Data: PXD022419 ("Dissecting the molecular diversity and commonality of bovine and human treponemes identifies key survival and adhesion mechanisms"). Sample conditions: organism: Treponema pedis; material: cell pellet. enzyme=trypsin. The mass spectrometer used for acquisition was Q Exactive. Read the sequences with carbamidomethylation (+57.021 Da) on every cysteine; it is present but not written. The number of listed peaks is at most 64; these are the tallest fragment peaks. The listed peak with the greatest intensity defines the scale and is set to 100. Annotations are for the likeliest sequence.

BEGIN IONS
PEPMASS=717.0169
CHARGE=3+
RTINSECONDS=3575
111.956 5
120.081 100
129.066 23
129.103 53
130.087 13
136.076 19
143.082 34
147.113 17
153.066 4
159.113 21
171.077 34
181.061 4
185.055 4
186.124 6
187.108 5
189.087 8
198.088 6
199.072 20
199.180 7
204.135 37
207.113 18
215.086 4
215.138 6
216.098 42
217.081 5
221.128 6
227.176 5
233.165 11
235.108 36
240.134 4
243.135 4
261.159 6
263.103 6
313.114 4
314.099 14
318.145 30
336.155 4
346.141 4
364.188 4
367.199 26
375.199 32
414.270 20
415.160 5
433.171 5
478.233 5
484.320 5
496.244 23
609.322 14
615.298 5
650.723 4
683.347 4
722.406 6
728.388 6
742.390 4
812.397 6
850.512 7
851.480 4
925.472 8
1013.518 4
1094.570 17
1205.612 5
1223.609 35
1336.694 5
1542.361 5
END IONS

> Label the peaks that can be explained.
y1 +K = 147.113; y2 +G = 204.135; y3 +Y = 367.199; y4 +E = 496.244; y5 +I = 609.322; y6 +I = 722.406; y7 +K = 850.512; y9 +DE = 1094.570; y10 +E = 1223.609; y11 +I = 1336.694; y12 2+ +F = 742.390; b2 +NT = 216.098; y1-H2O = 129.103; y1-NH3 = 130.087; y2-H2O = 186.124; y2-NH3 = 187.108; y4-H2O = 478.233; y10-H2O = 1205.612; b2-H2O = 198.088; b2-NH3 = 199.072; b3-H2O = 313.114; b3-NH3 = 314.099; int TS-H2O = 171.077; int TS = 189.087; int II-CO = 199.180; int SF-CO = 207.113; int IE-CO = 215.138; int TD = 217.081; int II = 227.176; int FI-CO = 233.165; int SF = 235.108; int IE = 243.135; int FI = 261.159; int DF = 263.103; int FTS-H2O = 318.145; int FTS = 336.155; imm F = 120.081; imm Y = 136.076

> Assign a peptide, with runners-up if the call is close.
NTDFTSFIEDEKIIEYGK, 99%

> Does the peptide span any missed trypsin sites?
1 in total, after K12.